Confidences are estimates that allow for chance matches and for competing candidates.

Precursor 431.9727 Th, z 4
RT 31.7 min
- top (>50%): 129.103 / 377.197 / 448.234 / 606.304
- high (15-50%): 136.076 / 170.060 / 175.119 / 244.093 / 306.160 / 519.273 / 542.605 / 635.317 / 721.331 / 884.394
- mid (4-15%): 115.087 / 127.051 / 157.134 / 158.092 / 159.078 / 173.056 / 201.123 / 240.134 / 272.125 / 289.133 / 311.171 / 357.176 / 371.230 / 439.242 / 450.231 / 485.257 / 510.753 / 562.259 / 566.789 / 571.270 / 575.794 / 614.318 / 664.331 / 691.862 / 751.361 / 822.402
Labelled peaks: 129.10 a2, 136.08 Imm-Y, 158.09 y1-NH3, 159.08 int(SA), 173.06 int(GD), 175.12 y1, 244.09 int(GDA), 272.13 b3, 289.13 y2-NH3, 306.16 y2, 357.18 int(GDAL), 371.23 int(LKE), 377.20 y3, 448.23 y4, 450.23 b13+++, 485.26 y13+++, 519.27 y5, 542.61 y15+++, 562.26 y10-H2O++, 571.27 y10++, 606.30 y6, 635.32 y11++, 691.86 y12++, 721.33 y7, 884.39 y8
Plausible peptides:
  VGDALKEKYDSAAAMR [almost certain, 99%]
Modified residues: none; Calculated mass: 1723.8563 Da; Error: +3.1 ppm; Share of listed intensity explained: 82%; Bonds covered: 13 of 15; Source protein: Protein Wnt-5a (WNT5A, P41221); Protein positions: 262-277; Observed mass: 1723.862 Da; Order not shown by the fragments: G2-D3, E7-K8

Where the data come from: Derived from Homo sapiens. Protein digestion was performed with trypsin. Dissociation method: HCD.